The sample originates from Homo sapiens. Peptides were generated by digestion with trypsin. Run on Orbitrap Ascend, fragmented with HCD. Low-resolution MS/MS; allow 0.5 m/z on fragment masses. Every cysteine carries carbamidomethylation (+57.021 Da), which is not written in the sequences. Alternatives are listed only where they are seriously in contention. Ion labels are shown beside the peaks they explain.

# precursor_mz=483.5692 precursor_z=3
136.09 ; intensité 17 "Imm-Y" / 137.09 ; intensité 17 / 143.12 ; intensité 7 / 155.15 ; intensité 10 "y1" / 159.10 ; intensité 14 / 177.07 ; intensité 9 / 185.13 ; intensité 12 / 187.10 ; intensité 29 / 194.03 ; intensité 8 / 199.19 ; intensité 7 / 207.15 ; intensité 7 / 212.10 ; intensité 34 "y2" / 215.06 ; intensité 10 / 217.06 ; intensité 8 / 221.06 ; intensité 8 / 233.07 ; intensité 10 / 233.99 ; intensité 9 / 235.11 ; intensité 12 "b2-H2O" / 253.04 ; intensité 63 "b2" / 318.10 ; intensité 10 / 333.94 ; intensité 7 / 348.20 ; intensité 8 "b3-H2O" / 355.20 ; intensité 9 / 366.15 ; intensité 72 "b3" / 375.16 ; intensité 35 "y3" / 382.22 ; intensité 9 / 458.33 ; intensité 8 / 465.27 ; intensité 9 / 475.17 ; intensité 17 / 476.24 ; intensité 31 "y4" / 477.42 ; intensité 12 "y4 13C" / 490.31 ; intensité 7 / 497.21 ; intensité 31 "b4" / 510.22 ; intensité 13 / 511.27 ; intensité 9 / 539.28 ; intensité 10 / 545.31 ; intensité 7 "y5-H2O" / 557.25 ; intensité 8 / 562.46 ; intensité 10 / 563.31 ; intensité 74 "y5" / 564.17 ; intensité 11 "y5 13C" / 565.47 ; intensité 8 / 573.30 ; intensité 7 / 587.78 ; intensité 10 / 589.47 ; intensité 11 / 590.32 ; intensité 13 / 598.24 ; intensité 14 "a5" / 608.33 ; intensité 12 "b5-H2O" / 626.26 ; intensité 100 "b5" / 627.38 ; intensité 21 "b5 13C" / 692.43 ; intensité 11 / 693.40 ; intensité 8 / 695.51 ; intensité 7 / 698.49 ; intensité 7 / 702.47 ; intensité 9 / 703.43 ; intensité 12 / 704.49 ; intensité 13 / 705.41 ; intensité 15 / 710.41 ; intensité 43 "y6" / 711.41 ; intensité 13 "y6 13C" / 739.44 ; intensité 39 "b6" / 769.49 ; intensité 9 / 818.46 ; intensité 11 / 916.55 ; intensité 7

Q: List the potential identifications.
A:
* DHIMEIFSTYGK(+8.01)	0.99

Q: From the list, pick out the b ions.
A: b2, b3, b4, b5 and b6.

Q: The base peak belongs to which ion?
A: m/z 626.26 is due to b5, that is, the first 5 residues (DHIME), charge 1+.

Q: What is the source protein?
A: RNA-binding protein with serine-rich domain 1 (RNPS1, Q15287), residues 175 to 186.